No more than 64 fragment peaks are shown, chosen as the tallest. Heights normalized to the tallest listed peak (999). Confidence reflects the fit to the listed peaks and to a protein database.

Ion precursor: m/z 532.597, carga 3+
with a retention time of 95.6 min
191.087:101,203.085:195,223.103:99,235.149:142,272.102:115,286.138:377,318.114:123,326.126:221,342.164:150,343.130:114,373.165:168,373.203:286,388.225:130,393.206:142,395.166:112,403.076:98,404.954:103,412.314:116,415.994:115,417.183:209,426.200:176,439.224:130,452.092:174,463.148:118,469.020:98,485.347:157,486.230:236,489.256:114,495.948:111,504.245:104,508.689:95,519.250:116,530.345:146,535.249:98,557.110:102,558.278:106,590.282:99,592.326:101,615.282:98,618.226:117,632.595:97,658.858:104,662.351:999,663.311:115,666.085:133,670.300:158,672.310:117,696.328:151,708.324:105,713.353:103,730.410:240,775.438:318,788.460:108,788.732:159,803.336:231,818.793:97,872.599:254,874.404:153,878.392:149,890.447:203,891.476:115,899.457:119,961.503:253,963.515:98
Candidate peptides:
* TAMSLMADLGDLMVK (high)
Chemical formula: C67H118N16O22S3 | Intensity explained: 29% | Bond coverage: 5 of 14 | From protein: 1-acyl-sn-glycerol-3-phosphate acyltransferase (Agpat2, A6JTG5) | Protein positions: 148-162 | Organism: Rattus norvegicus | Neutral mass: 1594.769 Da
What each peak is: 286.138 -> DLG internal, 318.114 -> MAD internal, 388.225 -> y7++, 486.230 -> b5-H2O, 504.245 -> b5, 662.351 -> y6, 775.438 -> y7, 803.336 -> b8-H2O, 890.447 -> y8, 961.503 -> y9

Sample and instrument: Biological source: Rattus norvegicus. The digest was prepared with trypsin. Measurements were performed with impact II as the instrument.